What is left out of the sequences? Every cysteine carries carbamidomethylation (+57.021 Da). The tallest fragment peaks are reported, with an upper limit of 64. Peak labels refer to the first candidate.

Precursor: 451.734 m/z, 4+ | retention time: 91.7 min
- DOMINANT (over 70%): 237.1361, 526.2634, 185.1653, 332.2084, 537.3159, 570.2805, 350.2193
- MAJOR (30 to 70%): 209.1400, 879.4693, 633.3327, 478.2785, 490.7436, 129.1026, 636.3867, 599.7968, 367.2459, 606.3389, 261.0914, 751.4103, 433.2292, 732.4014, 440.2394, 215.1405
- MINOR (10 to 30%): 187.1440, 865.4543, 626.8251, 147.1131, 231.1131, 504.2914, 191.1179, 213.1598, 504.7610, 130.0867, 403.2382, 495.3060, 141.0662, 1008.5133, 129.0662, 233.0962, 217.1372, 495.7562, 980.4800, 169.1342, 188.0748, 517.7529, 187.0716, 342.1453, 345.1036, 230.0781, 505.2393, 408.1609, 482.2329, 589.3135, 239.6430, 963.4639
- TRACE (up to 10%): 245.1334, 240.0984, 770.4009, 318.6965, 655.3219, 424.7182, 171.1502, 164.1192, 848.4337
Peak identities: y1 +K at 147.1131 | y4 +SRF at 537.3159 | y5 +V at 636.3867 | y5++ at 318.6965 | y6 +D at 751.4103 | y7 +N at 865.4543 | y7++ at 433.2292 | y8 +D at 980.4800 | y8++ at 490.7436 | y9++ +A at 526.2634 | y10++ +F at 599.7968 | b2 +HV at 237.1361 | b3 +L at 350.2193 | b4 +Q at 478.2785 | b4++ at 239.6430 | b5 +Q at 606.3389 | y1-H2O at 129.1026 | y1-NH3 at 130.0867 | y7-NH3 at 848.4337 | y7-NH3++ at 424.7182 | y8-NH3 at 963.4639 | y8-NH3++ at 482.2329 | y9-NH3++ at 517.7529 | b3-H2O at 332.2084 | b5-NH3 at 589.3135 | a2 at 209.1400 | internal AD at 187.0716 | internal DN at 230.0781 | internal DND at 345.1036
Candidate sequences:
* HVLQQFADNDVSRFK (firm)
Modifications: none | Molecular formula: C80H122N24O24 | Calculated monoisotopic mass: 1802.9064 Da | From protein: Peroxisomal multifunctional enzyme type 2 (Hsd17b4, P51660) | Species: Mus musculus
Probably co-isolated: VLMEFVENSRK [z=3] - b2 at 213.1598 | y4 at 504.2914 | y5 at 633.3327 | y6 at 732.4014 | y7 at 879.4693 | y8 at 1008.5133

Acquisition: The specimen is from Mus musculus. Experimental condition: material: primary hepatocytes; genotype: liver-specific Cluh knockout. Enzymatic digestion was performed using trypsin. Tandem mass spectra were obtained on Q Exactive by means of HCD fragmentation.